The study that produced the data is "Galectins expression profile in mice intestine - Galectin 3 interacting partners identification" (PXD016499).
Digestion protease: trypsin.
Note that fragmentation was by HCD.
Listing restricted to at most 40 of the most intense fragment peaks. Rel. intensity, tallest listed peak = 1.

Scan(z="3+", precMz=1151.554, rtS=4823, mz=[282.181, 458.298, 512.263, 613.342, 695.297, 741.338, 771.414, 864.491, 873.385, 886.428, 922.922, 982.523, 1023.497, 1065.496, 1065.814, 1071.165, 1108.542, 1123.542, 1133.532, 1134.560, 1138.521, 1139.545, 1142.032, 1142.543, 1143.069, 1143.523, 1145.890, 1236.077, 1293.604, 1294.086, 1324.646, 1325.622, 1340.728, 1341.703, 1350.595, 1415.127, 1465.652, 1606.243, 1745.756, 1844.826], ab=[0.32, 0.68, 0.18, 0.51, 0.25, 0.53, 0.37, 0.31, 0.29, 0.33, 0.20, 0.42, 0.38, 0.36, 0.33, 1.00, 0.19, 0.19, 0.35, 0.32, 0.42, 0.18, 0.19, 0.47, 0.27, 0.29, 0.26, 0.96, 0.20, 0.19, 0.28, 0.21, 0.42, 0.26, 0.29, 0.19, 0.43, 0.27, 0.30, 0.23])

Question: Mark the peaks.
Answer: 613.342 is y5; 771.414 is y7 +SA; 886.428 is y8 +D; 1023.497 is y9 +H; 1138.521 is y10 +D; 1324.646 is y12 +SV; 1745.756 is y15 +C(cam)NF; 873.385 is y15²⁺; 1844.826 is y16 +V; 922.922 is y16²⁺; 1236.077 is y21²⁺; 1293.604 is y22²⁺ +D; 1350.595 is y23²⁺ +N; 1415.127 is y24²⁺ +E; 1465.652 is y25²⁺ +T; 1606.243 is y28²⁺ +PAL; 1071.165 is y28³⁺; 982.523 is b9; 1108.542 is b19²⁺; 1145.890 is p-NH3³⁺; 282.181 is internal-IPA

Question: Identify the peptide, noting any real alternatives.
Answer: KIPALTENDPETWIVC(cam)NFSVDHDSAPLNNR
Match confidence: very strong, 99%